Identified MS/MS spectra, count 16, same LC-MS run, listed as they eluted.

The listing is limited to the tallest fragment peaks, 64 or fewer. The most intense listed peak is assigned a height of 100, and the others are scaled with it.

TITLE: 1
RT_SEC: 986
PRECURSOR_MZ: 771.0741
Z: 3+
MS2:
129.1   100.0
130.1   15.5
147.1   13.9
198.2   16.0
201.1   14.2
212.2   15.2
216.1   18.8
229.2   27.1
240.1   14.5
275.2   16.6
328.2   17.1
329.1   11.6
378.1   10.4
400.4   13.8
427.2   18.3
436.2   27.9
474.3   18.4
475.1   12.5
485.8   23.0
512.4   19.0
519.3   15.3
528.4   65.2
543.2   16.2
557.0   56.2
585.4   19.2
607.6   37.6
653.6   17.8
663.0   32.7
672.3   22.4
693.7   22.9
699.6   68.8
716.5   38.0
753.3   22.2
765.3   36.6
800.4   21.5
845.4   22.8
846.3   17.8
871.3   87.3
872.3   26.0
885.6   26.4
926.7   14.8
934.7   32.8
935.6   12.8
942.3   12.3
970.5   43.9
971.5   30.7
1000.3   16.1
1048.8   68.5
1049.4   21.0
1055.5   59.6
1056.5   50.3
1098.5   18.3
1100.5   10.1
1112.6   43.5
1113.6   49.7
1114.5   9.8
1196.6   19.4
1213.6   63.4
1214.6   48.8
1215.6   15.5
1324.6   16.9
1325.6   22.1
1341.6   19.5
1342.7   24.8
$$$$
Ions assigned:
y1-H2O 129.1
y1 147.1
b2-H2O 198.2
b2 216.1
y2 275.2
b4-NH3 427.2
b8^2 436.2
y4 474.3
b9^2 485.8
y9^2 528.4
b5 543.2
y10^2 557.0
y5-NH3 585.4
y11^2 607.6
b6 672.3
y19^3 699.6
y6 716.5
parent-H2O^3 765.3
b7 800.4
y7 845.4
b8 871.3
b8 isotope 872.3
y17^2 934.7
b9 970.5
b9 isotope 971.5
y18^2 1000.3
y19^2 1048.8
y9 1055.5
y9 isotope 1056.5
b10 1098.5
y10 1112.6
y11-NH3 1196.6
y11 1213.6
y11 isotope 1214.6
y12-NH3 1324.6
y12 1341.6
Match: KSPMVEQAVQTGPLENQAQKK [99%]
Error: +0.1 ppm
Precursor neutral mass: 2310.200 Da

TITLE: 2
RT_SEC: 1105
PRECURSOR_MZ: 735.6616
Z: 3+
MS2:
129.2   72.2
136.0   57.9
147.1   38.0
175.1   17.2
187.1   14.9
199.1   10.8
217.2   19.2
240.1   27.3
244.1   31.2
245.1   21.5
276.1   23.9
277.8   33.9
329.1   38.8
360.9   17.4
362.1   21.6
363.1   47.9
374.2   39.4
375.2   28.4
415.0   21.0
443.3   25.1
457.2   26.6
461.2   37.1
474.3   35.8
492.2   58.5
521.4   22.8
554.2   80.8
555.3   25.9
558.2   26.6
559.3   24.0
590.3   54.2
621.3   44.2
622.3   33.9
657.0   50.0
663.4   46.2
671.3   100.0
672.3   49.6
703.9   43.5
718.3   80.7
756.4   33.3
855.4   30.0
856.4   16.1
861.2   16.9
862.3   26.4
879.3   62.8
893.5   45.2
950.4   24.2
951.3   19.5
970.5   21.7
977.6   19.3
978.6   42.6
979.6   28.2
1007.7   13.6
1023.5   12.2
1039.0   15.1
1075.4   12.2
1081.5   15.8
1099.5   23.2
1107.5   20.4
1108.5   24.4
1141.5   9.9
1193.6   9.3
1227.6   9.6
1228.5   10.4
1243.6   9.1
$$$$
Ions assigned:
immonium Y 136.0
y1 175.1
y5^2 277.8
y4 457.2
y5 554.2
y5 isotope 555.3
y8 855.4
y8 isotope 856.4
b7-H2O 861.2
b7-NH3 862.3
b7 879.3
a8 950.4
y9 970.5
b8 978.6
b8 isotope 979.6
b9 1107.5
y11 1227.6
Match: IREDYDSVEQDGDEPGPQR [99%]
Error: +0.5 ppm
Protein: RNA-binding protein 8A-B (rbm8a-b, Q6PH90)
Residues: 50-68
Precursor neutral mass: 2203.963 Da

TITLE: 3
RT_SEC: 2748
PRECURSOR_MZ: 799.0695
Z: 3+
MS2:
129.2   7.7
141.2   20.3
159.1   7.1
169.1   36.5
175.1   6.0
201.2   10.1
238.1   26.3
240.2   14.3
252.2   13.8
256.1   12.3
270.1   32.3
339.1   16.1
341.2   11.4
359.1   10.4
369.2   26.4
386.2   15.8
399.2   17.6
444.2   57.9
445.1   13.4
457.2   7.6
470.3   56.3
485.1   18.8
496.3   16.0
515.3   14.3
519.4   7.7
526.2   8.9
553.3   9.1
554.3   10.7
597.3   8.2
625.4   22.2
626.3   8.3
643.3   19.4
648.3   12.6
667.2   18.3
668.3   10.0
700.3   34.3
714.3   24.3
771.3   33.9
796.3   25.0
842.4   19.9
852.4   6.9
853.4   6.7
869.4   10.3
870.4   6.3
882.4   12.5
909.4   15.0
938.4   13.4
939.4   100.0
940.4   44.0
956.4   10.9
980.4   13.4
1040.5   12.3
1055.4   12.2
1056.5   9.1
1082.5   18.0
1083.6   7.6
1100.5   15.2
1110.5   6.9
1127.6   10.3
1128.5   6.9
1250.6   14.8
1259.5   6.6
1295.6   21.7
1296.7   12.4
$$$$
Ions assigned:
y1-H2O 129.2
b2 201.2
b3-H2O 270.1
b4-H2O 369.2
y9^2 386.2
y4 444.2
y4 isotope 445.1
y11^2 470.3
y5 515.3
y7 643.3
y15^2 648.3
y8 700.3
y9 771.3
y10 842.4
y11 939.4
y11 isotope 940.4
y23^2 956.4
y12 1040.5
b13-H2O 1082.5
b13-H2O isotope 1083.6
b13 1100.5
y13-NH3 1110.5
y13 1127.6
y13 isotope 1128.5
b15-H2O 1250.6
y15 1295.6
y15 isotope 1296.7
Match: LSSVPCGGAVSAAPASTPAAGGAAPAEK [90%]
Error: +0.7 ppm
Precursor neutral mass: 2394.187 Da

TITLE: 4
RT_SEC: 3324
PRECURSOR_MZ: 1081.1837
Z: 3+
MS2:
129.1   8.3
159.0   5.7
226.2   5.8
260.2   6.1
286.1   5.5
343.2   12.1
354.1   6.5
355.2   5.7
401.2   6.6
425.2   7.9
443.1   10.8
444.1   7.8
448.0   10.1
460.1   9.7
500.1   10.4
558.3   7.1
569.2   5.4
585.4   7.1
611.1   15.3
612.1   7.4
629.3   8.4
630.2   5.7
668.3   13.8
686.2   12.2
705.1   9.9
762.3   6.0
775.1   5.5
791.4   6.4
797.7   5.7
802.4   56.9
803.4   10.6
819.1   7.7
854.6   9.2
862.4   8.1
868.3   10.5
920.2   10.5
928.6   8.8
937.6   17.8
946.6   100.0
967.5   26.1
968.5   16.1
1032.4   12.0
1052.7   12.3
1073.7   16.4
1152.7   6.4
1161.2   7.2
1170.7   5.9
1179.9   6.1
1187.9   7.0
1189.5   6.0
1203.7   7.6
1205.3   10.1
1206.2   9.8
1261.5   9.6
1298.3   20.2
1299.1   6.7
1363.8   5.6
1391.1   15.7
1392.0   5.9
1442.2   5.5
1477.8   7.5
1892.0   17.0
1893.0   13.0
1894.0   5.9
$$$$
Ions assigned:
y1-H2O 129.1
y3 343.2
b5-H2O 443.1
y5 558.3
b6-H2O 629.3
b7-H2O 686.2
y6 705.1
y7 802.4
y7 isotope 803.4
y16^2 854.6
b9 920.2
y18-H2O^2 937.6
y18^2 946.6
y10 1073.7
y22-H2O^2 1152.7
y23^2 1205.3
y25^2 1298.3
y26^2 1391.1
y14 1477.8
y18 1892.0
y18 isotope 1893.0
Match: ASNSTWGESTETVPSTESSTEGTIPFSKPVK [90%]
Error: -0.5 ppm
Precursor neutral mass: 3240.529 Da

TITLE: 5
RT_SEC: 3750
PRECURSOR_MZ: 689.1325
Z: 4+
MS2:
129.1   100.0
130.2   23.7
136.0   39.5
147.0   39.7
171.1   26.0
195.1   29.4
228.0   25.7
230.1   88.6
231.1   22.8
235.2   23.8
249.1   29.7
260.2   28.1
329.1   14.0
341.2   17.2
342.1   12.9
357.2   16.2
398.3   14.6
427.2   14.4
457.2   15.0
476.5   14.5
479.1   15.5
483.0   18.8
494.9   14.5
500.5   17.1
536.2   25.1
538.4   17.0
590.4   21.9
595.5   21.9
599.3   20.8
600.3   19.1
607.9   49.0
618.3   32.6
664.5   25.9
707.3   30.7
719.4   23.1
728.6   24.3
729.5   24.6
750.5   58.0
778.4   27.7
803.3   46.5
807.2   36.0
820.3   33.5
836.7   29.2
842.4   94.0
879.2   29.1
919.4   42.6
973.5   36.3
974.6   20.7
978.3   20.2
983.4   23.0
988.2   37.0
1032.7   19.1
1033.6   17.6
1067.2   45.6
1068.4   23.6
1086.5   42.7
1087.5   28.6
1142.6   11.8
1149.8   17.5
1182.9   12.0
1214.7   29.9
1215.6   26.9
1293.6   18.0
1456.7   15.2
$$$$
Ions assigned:
y1-H2O 129.1
y1 147.0
b2 230.1
y2 260.2
b3 329.1
b4 457.2
b9^2 or y13^3 500.5
y14^3 538.4
a6 599.3
y10^2 607.9
y11^2 664.5
y13^2 750.5
y14^2 807.2
y15^2 or y23^3 842.4
y8 973.5
y8 isotope 974.6
y9 1086.5
y9 isotope 1087.5
y10 1214.7
y10 isotope 1215.6
Match: TQVQGIKDEAALTAIKLNDENQLLK [99%]
Error: +1.4 ppm
Precursor neutral mass: 2752.501 Da

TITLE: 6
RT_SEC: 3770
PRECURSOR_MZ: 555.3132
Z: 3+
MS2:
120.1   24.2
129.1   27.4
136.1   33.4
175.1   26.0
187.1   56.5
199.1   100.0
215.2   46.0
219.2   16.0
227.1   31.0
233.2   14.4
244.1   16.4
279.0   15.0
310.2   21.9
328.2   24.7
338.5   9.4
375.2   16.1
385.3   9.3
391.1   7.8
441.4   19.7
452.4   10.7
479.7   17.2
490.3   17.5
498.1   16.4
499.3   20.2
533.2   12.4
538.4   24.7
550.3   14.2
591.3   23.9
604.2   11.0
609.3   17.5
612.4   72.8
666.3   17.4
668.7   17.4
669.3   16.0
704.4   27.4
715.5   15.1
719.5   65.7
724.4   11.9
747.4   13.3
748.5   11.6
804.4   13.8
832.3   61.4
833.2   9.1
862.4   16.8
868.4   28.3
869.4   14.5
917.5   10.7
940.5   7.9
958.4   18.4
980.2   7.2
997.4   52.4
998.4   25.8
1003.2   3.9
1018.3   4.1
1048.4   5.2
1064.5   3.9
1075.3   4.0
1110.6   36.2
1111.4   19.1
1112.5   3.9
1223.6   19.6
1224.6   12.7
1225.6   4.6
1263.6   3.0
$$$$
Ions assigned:
immonium Y 136.1
y1 175.1
a2 199.1
b2 227.1
b3-H2O 310.2
b3 328.2
y3 375.2
y6^2 391.1
y8^2 499.3
y10^2 612.4
y5 666.3
y11^2 668.7
y12^2 719.5
y7 868.4
y7 isotope 869.4
y8 997.4
y8 isotope 998.4
y9 1110.6
y9 isotope 1111.4
y10 1223.6
y10 isotope 1224.6
Match: LLTLLLESDKYAER [99%]
Error: -0.9 ppm
Precursor neutral mass: 1662.918 Da

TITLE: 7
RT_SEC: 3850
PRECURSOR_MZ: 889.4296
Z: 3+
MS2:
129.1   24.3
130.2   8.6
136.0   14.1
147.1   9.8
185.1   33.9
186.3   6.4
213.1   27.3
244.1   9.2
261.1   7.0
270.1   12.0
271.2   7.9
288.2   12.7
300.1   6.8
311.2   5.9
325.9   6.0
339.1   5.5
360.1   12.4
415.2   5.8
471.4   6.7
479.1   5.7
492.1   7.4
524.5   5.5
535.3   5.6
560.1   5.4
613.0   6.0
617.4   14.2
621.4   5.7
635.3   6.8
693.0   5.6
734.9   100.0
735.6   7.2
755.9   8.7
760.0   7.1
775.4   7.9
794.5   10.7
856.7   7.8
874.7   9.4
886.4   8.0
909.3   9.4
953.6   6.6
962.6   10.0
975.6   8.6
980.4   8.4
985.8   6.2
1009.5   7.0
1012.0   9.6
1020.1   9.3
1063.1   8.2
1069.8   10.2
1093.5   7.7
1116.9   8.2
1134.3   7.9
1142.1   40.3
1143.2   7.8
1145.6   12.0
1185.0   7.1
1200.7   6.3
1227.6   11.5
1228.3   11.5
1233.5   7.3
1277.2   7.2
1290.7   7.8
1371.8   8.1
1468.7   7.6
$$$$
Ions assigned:
y1-H2O 129.1
y1 147.1
a2 185.1
b2 213.1
y2-NH3 244.1
y2 261.1
b3 270.1
y10^2 617.4
y6 794.5
y7 909.3
y16-H2O^2 953.6
y16^2 962.6
y17^2 1020.1
y18^2 1093.5
y19^2 1142.1
y21^2 1227.6
y10 1233.5
y22^2 1277.2
y11 1290.7
Match: IVGNPFDFKTEQGPQVDEEQFNK [99%]
Error: +0.4 ppm
Protein: aldehyde dehydrogenase (NAD(+)) (aldh2.L, Q6DCT5)
Residues: 351-373
Precursor neutral mass: 2665.267 Da

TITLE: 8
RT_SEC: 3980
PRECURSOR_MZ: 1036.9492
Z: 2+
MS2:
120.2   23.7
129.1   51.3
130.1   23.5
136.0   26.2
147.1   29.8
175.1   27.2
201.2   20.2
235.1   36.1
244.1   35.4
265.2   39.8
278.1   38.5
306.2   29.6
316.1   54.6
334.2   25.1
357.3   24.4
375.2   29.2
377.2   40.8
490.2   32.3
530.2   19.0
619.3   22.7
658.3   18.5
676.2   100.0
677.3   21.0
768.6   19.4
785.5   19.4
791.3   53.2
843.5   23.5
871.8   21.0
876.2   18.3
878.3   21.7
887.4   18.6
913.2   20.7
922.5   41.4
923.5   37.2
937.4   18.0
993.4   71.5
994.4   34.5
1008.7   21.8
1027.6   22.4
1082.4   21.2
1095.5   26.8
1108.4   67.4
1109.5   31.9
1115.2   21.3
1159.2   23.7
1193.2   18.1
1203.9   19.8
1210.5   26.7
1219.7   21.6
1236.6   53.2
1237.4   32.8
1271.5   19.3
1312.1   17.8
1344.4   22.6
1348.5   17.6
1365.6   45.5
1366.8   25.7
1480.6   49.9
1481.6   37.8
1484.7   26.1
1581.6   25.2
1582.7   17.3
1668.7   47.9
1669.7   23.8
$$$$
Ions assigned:
immonium F 120.2
y1 175.1
y2 278.1
a3 306.2
b3-H2O 316.1
b3 334.2
y3 377.2
y4 490.2
y5 619.3
y6-H2O 658.3
y6 676.2
y6 isotope 677.3
y7 791.3
y8 922.5
a9 937.4
y9 993.4
y9 isotope 994.4
y10 1108.4
y10 isotope 1109.5
y11 1236.6
y11 isotope 1237.4
y12-NH3 1348.5
y12 1365.6
y13 1480.6
y13 isotope 1481.6
y14 1581.6
y14 isotope 1582.7
y15 1668.7
y15 isotope 1669.7
Match: VSFASTDEQDAMDGELVCR [99%]
Error: +0.6 ppm
Precursor neutral mass: 2071.884 Da

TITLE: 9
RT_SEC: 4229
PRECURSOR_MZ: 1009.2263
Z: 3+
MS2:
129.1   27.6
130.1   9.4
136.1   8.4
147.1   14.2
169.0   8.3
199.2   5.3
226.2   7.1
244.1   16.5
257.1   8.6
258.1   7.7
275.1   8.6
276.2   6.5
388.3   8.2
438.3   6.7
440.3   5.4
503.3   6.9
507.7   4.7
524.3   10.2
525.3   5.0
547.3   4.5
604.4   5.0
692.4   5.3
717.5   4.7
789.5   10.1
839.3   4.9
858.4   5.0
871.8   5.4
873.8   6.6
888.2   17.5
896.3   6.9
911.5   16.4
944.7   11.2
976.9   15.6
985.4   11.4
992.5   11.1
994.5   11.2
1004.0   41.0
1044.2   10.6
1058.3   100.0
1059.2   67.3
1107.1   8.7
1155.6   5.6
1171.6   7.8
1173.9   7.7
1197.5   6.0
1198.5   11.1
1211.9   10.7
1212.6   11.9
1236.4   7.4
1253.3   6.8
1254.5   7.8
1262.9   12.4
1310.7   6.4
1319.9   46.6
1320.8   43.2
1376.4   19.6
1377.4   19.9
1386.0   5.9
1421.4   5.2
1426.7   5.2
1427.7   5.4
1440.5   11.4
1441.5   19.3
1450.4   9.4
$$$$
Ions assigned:
y1-H2O 129.1
y1 147.1
y2-H2O 257.1
y2 275.1
y3 388.3
b4 438.3
y4 503.3
b10^2 547.3
y6 717.5
y8 911.5
b19^2 1058.3
b20^2 1107.1
b22^2 1211.9
b23-H2O^2 1253.3
b24-H2O^2 1310.7
b24^2 1319.9
b25^2 1376.4
y25^2 1421.4
b26^2 1440.5
Match: ALPRPSEVNETILRPVNVEPPLTDLQK [90%]
Error: -1.2 ppm
Precursor neutral mass: 3024.657 Da

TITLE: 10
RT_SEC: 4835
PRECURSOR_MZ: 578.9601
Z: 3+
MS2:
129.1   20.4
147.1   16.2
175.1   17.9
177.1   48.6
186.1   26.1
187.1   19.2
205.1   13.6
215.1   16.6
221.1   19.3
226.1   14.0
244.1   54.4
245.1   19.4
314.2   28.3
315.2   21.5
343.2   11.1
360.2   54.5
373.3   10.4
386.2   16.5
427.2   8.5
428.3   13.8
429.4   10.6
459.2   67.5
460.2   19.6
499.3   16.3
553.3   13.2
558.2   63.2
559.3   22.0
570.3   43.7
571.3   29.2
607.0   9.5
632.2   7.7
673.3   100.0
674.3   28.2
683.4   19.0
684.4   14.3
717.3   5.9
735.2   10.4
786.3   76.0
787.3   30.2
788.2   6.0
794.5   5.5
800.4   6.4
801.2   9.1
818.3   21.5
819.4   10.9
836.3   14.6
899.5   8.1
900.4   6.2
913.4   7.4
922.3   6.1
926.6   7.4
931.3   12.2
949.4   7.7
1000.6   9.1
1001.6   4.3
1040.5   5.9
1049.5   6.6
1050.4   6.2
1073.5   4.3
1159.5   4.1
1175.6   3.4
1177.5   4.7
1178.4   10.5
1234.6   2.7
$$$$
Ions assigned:
y1 175.1
a2 177.1
b2 205.1
b3-H2O 244.1
y3-NH3 343.2
y3 360.2
y4 459.2
y4 isotope 460.2
y5 558.2
y5 isotope 559.3
b6 607.0
y6 673.3
y6 isotope 674.3
b7-H2O 717.3
b7 735.2
y7 786.3
y7 isotope 787.3
b8 836.3
y8 899.5
b9-H2O 931.3
b9 949.4
y9 1000.6
y9 isotope 1001.6
b11-H2O 1159.5
b11 1177.5
Match: GFGTDEQTIIDVVANR [99%]
Error: +0.0 ppm
Protein: Annexin (anxa7.L, Q6DCF9)
Residues: 232-247
Precursor neutral mass: 1733.858 Da

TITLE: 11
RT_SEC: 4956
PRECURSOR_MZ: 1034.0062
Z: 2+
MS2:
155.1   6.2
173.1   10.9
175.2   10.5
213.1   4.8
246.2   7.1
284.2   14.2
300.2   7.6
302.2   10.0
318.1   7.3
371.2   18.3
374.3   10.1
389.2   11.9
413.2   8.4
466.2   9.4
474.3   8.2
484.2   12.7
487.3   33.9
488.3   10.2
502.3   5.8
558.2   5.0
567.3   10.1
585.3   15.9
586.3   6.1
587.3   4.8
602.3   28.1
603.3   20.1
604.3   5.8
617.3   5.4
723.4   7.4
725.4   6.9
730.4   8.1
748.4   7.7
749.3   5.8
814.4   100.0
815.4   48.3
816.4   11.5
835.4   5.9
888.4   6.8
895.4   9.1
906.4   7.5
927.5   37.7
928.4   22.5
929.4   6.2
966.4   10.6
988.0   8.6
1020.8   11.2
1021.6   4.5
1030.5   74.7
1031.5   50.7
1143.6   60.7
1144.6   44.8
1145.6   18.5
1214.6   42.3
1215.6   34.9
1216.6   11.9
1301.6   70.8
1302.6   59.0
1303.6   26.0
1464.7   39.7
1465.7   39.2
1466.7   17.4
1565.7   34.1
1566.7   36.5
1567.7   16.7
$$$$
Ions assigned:
b2-H2O 155.1
b2 173.1
y1 175.2
y2 246.2
b3-H2O 284.2
b3 302.2
b4-H2O 371.2
y3 374.3
b4 389.2
a5 474.3
b5-H2O 484.2
y4 487.3
y4 isotope 488.3
b5 502.3
b6-H2O or y5-NH3 585.3
y5 602.3
b6 603.3
b6 isotope 604.3
b7-H2O 748.4
y7 814.4
y7 isotope 815.4
b8-H2O 835.4
b9-H2O 906.4
y8 927.5
y8 isotope 928.4
y9 1030.5
y9 isotope 1031.5
y10 1143.6
y10 isotope 1144.6
y11 1214.6
y11 isotope 1215.6
y12 1301.6
y12 isotope 1302.6
y13 1464.7
y14 1565.7
y14 isotope 1566.7
Match: ATESLTYSALCLPDDIQAR [99%]
Error: -0.6 ppm
Precursor neutral mass: 2065.998 Da

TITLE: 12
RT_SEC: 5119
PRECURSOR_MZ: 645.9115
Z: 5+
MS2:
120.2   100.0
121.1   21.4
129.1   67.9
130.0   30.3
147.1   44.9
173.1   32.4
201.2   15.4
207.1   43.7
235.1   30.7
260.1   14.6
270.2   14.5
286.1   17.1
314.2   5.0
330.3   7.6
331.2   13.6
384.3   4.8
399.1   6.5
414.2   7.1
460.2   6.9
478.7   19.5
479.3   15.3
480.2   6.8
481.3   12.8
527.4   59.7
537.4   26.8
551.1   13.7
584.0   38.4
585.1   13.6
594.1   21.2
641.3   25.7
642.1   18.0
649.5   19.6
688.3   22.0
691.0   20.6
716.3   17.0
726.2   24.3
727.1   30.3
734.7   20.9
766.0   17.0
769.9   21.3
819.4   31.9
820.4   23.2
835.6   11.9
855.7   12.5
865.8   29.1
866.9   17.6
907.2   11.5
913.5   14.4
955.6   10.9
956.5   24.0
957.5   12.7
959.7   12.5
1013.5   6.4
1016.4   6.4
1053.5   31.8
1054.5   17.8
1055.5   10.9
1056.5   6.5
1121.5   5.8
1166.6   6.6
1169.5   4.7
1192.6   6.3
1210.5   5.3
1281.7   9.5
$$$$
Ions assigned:
immonium F 120.2
y1-H2O 129.1
y1 147.1
a2 207.1
b2 235.1
y2 260.1
y3-NH3 314.2
b3-H2O 330.3
y3 331.2
y4 460.2
y8^2 478.7
y14^3 or y9^2 527.4
y15^3 551.1
y10^2 584.0
y16^3 594.1
y11^2 641.3
y6 688.3
y12^2 691.0
y7 819.4
y8 956.5
y8 isotope 957.5
y9 1053.5
y9 isotope 1054.5
y10 1166.6
b11-H2O 1210.5
y11 1281.7
Match: FSLCVLGDQQHCDEAKAVDLPHMDIEALK [99%]
Error: -2.9 ppm
Precursor neutral mass: 3224.521 Da

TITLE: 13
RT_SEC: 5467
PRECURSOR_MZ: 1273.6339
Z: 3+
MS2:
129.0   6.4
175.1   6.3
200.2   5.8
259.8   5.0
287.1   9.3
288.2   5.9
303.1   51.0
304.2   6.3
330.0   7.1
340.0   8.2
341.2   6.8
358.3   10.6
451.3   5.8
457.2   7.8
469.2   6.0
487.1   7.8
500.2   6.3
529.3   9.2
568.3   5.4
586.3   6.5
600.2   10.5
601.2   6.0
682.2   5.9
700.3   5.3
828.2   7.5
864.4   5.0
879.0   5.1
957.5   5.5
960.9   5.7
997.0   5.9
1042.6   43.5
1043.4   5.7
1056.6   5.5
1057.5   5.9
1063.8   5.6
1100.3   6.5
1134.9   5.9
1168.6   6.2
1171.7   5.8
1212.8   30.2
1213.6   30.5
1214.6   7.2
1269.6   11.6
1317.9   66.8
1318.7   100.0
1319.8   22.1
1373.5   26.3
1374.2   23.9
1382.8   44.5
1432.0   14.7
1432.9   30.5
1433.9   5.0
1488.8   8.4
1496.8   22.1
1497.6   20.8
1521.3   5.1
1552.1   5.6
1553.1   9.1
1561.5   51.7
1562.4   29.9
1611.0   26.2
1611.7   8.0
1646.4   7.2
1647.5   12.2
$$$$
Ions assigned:
y1 175.1
y2 303.1
b3 330.0
b5 529.3
b6 600.2
b7-NH3 682.2
b8 828.2
b9 957.5
b10 1056.6
y20^2 1212.8
y21^2 1269.6
y22^2 1317.9
y23-H2O^2 or y23-NH3^2 1373.5
y24^2 1432.0
Match: IESAQAVEEVEPLPEDYYTRPINLTEVTTLDQR [90%]
Error: -2.6 ppm
Precursor neutral mass: 3817.880 Da

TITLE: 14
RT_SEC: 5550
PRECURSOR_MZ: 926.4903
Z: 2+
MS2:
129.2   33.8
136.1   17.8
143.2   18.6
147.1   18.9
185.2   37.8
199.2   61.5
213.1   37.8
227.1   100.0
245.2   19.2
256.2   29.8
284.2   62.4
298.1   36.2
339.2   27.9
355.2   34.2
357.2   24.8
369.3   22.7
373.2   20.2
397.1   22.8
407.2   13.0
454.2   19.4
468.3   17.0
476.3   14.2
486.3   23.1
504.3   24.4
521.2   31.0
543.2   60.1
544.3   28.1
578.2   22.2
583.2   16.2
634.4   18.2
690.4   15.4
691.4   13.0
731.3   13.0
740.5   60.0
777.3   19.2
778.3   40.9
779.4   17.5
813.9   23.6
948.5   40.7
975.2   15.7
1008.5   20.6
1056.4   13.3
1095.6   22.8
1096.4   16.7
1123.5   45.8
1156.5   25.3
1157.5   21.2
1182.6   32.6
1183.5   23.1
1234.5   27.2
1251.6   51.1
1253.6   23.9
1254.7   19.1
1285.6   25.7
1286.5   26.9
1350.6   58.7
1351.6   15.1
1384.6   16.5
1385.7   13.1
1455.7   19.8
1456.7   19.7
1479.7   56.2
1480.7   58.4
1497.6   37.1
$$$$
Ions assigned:
y1-H2O 129.2
immonium Y 136.1
y1 147.1
a2 185.2
b2 213.1
a3 256.2
b3 284.2
a4 369.3
b4 397.1
b5 468.3
y5 543.2
y5 isotope 544.3
y11-H2O^2 634.4
y6 690.4
y7 777.3
y10 1156.5
y10 isotope 1157.5
y11 1285.6
y12 1384.6
y12 isotope 1385.7
y13 1455.7
y13 isotope 1456.7
Match: VLAIAVETDYSFPLADK [99%]
Error: -0.3 ppm
Precursor neutral mass: 1850.966 Da

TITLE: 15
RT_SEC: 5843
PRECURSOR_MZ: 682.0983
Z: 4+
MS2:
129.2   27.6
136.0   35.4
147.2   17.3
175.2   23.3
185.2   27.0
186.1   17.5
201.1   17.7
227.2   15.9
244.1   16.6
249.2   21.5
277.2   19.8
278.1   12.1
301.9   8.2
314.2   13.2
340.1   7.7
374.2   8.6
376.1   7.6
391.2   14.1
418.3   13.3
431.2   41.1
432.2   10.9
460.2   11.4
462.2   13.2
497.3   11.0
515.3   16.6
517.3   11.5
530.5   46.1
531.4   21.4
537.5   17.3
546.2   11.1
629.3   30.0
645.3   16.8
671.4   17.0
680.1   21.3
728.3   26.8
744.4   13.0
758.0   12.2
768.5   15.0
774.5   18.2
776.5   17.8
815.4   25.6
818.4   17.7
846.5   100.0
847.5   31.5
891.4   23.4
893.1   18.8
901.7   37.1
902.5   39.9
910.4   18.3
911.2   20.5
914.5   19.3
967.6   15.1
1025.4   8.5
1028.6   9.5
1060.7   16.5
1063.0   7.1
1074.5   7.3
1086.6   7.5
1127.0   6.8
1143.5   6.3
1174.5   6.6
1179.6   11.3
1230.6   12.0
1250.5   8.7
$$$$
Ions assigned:
immonium Y 136.0
y1 175.2
a2 249.2
b2 277.2
y3 374.2
b3 391.2
y4 431.2
y4 isotope 432.2
y5 530.5
y5 isotope 531.4
y6 629.3
y17^3 645.3
y12^2 680.1
y7 728.3
y13^2 744.4
y15^2 846.5
y8 891.4
y16-H2O^2 901.7
y16^2 910.4
y9 1028.6
b10-NH3 1074.5
y10 1143.5
y11 1230.6
Match: IYNVFGVIQGFEQSDHYVVVGAQR [99%]
Error: -0.7 ppm
Protein: Transferrin receptor protein 1 (tfrc.L, A0A1L8G9X7)
Residues: 397-420
Precursor neutral mass: 2724.364 Da

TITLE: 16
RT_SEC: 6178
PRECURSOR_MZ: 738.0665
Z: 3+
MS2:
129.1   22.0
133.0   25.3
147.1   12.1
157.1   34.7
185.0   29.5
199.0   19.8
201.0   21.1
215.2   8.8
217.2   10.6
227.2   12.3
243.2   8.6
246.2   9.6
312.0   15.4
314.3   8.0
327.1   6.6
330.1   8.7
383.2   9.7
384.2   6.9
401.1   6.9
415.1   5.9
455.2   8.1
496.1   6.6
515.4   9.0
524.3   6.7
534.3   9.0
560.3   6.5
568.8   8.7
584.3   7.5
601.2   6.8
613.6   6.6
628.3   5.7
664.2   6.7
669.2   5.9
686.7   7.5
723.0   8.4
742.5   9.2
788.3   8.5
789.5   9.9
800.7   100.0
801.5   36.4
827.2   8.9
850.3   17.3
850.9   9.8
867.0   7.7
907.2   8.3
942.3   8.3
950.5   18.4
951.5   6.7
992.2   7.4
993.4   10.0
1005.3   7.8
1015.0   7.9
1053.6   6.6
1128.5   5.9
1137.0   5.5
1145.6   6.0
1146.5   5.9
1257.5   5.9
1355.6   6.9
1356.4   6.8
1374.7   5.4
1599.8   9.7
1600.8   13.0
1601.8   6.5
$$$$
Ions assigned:
y1-H2O 129.1
y1 147.1
a2 157.1
b2 185.0
b4^2 201.0
y2 246.2
b3 314.3
b4-H2O 383.2
b4 401.1
b10^2 534.3
y6 788.3
y13^2 800.7
y14^2 850.3
y16^2 950.5
y17^2 1015.0
y9-NH3 1128.5
y9 1145.6
y13 1599.8
Match: ALESLVPELDEIDRLSWVK [99%]
Error: -0.5 ppm
Precursor neutral mass: 2211.178 Da

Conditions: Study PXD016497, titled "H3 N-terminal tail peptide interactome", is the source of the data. This sample is of Xenopus laevis origin. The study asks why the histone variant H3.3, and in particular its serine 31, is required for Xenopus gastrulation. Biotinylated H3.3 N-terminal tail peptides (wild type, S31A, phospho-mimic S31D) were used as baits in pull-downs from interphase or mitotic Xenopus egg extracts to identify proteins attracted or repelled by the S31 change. Sample details: material: egg extract; extract: biotinylated H3.3 N-terminal tail peptide pull-down, streptavidin beads. The proteins underwent trypsin digestion. Mass spectrometer Orbitrap Fusion, fragmentation HCD. Fragment masses are of low resolution, good to about 0.5 m/z.